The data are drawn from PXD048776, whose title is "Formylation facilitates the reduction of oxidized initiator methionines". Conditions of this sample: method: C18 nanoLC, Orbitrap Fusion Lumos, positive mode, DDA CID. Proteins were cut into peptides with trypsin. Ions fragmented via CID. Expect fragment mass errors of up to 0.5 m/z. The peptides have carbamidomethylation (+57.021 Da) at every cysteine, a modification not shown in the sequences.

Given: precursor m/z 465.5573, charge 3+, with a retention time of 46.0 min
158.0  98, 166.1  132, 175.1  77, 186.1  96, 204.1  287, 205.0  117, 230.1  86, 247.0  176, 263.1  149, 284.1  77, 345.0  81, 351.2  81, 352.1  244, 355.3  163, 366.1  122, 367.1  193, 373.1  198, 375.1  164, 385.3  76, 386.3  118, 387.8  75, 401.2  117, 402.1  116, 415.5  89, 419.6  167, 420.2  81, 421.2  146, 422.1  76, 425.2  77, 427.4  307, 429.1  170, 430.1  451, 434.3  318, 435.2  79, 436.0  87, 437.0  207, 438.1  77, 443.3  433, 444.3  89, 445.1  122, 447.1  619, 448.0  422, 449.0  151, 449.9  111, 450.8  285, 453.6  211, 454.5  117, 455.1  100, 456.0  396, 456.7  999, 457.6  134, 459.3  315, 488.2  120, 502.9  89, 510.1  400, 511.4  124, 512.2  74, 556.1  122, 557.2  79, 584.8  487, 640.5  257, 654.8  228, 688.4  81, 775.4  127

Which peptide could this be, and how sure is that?
GDAELAQSISM(+15.99)TR, 95%

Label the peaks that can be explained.
y1: 175.1
y4: 510.1
y8^2: 455.1
b4: 373.1
b9^2: 443.3
b9-18^2: 434.3

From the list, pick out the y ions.
y1, y4 and y8.

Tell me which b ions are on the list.
b4 and b9.

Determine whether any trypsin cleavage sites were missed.
None were missed.

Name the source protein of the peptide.
Biotin carboxylase (accC, Q8X9B6), residues 174 to 186.